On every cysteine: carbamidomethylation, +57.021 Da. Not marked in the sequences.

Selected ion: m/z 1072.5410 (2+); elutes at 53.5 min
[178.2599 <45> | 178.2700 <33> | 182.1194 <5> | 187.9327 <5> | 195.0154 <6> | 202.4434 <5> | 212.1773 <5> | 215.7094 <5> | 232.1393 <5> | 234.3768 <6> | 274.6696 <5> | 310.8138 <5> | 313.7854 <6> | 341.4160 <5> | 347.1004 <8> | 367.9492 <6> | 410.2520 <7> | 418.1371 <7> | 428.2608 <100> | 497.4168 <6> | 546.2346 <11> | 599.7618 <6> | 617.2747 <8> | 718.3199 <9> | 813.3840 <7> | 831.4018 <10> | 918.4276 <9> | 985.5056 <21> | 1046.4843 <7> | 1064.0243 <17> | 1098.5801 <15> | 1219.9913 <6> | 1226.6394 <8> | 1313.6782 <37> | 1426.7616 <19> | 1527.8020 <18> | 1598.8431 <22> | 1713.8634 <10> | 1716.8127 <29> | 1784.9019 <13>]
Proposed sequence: KACADATLSQITNNIDPVGR 99%
Elemental formula: C88H150N28O32S; Calculated mass: 2143.0692 Da; Mass error: -0.8 ppm; Backbone bonds with an ion: 11 of 19; Measured neutral mass: 2143.067 Da
Ion assignments:
[178.2599 <45> <unknown> | 178.2700 <33> <unknown> | 182.1194 <5> <unknown> | 187.9327 <5> <unknown> | 195.0154 <6> <unknown> | 202.4434 <5> <unknown> | 212.1773 <5> <unknown> | 215.7094 <5> <unknown> | 232.1393 <5> <y2> | 234.3768 <6> <unknown> | 274.6696 <5> <unknown> | 310.8138 <5> <unknown> | 313.7854 <6> <unknown> | 341.4160 <5> <unknown> | 347.1004 <8> <internal CAD> | 367.9492 <6> <unknown> | 410.2520 <7> <y4-H2O> | 418.1371 <7> <internal ACAD> | 428.2608 <100> <y4> | 497.4168 <6> <unknown> | 546.2346 <11> <b5> | 599.7618 <6> <unknown> | 617.2747 <8> <b6> | 718.3199 <9> <b7> | 813.3840 <7> <b8-H2O> | 831.4018 <10> <b8> | 918.4276 <9> <b9> | 985.5056 <21> <y9> | 1046.4843 <7> <b10> | 1064.0243 <17> <precursor-NH3++> | 1098.5801 <15> <y10> | 1219.9913 <6> <unknown> | 1226.6394 <8> <y11> | 1313.6782 <37> <y12> | 1426.7616 <19> <y13> | 1527.8020 <18> <y14> | 1598.8431 <22> <y15> | 1713.8634 <10> <y16> | 1716.8127 <29> <b16> | 1784.9019 <13> <y17>]

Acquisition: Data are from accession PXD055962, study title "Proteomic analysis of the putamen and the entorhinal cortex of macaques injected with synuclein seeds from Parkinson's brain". Conditions of this sample: organism: Papio (baboon). Peptides were produced with trypsin as the protease. Tandem mass spectra were obtained on Orbitrap Fusion Lumos by means of HCD fragmentation.